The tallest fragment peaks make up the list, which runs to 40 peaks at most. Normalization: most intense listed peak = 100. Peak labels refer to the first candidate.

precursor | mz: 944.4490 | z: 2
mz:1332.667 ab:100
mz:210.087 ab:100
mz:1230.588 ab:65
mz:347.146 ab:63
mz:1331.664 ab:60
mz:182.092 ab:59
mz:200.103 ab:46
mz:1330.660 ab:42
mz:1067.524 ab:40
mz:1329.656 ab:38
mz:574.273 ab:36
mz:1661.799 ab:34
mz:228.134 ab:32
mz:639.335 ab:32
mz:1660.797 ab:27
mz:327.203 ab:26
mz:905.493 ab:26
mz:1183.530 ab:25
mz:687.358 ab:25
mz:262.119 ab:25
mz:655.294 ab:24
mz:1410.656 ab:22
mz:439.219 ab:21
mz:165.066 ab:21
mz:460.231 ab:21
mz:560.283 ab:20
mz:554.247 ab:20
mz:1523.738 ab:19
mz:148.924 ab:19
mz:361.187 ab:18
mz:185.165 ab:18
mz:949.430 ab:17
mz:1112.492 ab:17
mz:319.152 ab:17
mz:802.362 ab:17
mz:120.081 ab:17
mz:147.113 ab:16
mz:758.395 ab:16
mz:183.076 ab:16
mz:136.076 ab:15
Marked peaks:
- 147.113: y1
- 439.219: y3
- 554.247: y4
- 655.294: y5
- 802.362: y6
- 949.430: y7
- 1112.492: y8
- 1183.530: y9
- 1410.656: y11
- 1523.738: y12
- 1660.797: y13
- 210.087: b2-H2O
- 347.146: b3-H2O
- 460.231: b4-H2O
- 574.273: b5-H2O
- 687.358: b6-H2O
- 758.395: b7-H2O
- 200.103: a2
- 228.134: internal-LN
- 120.081: immonium F
- 136.076: immonium Y
- 1661.799: y13 M+1
Best candidate: [Acetyl]-NAHLNIAYFFTDYEK (fairly high, 90%)
Theoretical neutral mass: 1886.8839 Da
Cleavages seen: 11 of 14
Order not shown by the fragments: N1-A2, N5-I6, Y13-E14

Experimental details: The analysed material came from Prevotella intermedia ATCC 25611 = DSM 20706. Conditions of this sample: strain: ATCC 25611. Proteins were proteolysed with trypsin. What were the spectra measured on? Orbitrap Fusion Lumos.